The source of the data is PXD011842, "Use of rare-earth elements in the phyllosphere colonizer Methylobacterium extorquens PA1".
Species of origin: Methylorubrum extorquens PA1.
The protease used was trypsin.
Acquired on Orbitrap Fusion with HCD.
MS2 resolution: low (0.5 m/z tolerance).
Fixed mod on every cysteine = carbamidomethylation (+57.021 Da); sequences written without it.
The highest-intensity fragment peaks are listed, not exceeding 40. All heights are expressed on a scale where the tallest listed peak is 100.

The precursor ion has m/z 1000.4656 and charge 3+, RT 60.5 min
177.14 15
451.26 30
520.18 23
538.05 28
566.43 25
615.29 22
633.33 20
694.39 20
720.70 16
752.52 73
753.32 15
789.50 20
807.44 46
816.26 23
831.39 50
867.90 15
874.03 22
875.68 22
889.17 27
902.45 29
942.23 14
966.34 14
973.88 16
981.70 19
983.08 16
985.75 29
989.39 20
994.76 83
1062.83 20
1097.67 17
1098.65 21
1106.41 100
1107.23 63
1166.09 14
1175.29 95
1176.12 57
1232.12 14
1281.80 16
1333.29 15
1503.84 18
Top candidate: GFMTTIHSYTNDQPSLDQ(deam)MHKDLYR 90%
Molecular formula: C130H195N35O43S2
Theoretical neutral mass: 2998.3589 Da
Bond coverage: 11 of 24
Measured neutral mass: 2998.375 Da
Order not shown by the fragments: G1-T5, Y9-N11, P14-M19, L23-R25
Peak identities: a(2)+ (177.14), y(3)+ (451.26), b(5)-H2O+ or b(9)++ (520.18), b(5)+ (538.05), y(4)+ (566.43), b(6)-H2O+ (633.33), y(5)+ (694.39), y(12)++ (752.52), y(13)-H2O++ (807.44), y(13)++ (816.26), y(6)+ (831.39), y(14)++ (874.03), y(16)++ or y(24)+++ (981.70), precursor-H2O+++ (994.76), y(17)++ (1062.83), y(18)-H2O++ (1097.67), y(18)++ (1106.41), y(19)-H2O++ (1166.09), y(19)++ (1175.29), y(12)+ (1503.84)